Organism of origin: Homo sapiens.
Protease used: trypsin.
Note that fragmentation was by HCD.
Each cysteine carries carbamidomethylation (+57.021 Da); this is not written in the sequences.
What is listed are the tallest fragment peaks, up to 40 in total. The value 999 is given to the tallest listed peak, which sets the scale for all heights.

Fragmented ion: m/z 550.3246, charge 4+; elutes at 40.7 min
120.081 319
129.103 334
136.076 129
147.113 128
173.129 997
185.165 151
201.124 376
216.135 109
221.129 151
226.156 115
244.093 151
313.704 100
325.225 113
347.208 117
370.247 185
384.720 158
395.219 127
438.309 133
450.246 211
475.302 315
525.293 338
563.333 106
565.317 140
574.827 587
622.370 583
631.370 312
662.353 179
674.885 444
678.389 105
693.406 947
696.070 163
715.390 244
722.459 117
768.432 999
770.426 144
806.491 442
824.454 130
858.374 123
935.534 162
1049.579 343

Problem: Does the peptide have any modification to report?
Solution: The answer is no.

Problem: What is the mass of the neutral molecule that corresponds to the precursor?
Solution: The neutral mass is 2197.269 Da, from (m/z − 1.00728) × 4.

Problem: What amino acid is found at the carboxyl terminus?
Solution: Residue: lysine (K).

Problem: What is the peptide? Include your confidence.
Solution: LPKVIGNQSLVNELAFTARK, probability 0.99

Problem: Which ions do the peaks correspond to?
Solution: 173.129 -> int SL-CO, 693.406 -> y6, 574.827 -> y10^2+, 622.370 -> y5, 674.885 -> y12^2+, 806.491 -> y7, 201.124 -> int SL, 1049.579 -> y9, 525.293 -> y9^2+, 129.103 -> y1-H2O, 120.081 -> imm F, 475.302 -> y4, 631.370 -> y11^2+, 935.534 -> y8, 244.093 -> int NE, 438.309 -> b4, 824.454 -> y15^2+, 147.113 -> y1, 722.459 -> b7, 347.208 -> y6^2+, 226.156 -> int PK, 325.225 -> int PKV

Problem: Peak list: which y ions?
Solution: y1, y4, y5, y6, y7, y8, y9, y10, y11, y12 and y15.

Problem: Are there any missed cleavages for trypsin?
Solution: 2, after K3 and R19.

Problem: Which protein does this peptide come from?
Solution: Delta(3,5)-Delta(2,4)-dienoyl-CoA isomerase, mitochondrial (ECH1, Q13011), residues 212 to 231.

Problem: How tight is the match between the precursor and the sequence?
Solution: Compared with the calculated m/z (550.3218), the error amounts to +5.0 ppm.